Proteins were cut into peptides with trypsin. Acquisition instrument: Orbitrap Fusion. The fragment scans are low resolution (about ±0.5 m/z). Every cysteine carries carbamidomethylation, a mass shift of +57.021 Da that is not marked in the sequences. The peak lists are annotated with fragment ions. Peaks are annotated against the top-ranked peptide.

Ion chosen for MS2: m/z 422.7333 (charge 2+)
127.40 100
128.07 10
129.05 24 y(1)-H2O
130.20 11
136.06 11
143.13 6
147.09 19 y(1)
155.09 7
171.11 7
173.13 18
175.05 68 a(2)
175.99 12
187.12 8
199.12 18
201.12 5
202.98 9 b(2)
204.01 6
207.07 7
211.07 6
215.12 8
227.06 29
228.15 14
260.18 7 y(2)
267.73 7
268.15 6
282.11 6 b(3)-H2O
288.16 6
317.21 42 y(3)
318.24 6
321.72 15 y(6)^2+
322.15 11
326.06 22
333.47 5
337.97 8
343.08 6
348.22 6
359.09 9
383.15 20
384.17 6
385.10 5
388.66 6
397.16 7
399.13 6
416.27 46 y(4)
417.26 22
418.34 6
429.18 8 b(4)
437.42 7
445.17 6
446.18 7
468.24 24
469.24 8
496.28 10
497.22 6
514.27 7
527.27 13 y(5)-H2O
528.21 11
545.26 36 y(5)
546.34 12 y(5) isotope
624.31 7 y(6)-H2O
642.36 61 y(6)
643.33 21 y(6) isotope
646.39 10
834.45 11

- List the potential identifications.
  * AMPEVGLK	secure, 99%

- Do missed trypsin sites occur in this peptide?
  None present.

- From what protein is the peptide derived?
  Glucose-methanol-choline oxidoreductase (Tery_0275, Q119R7), residues 351 to 358.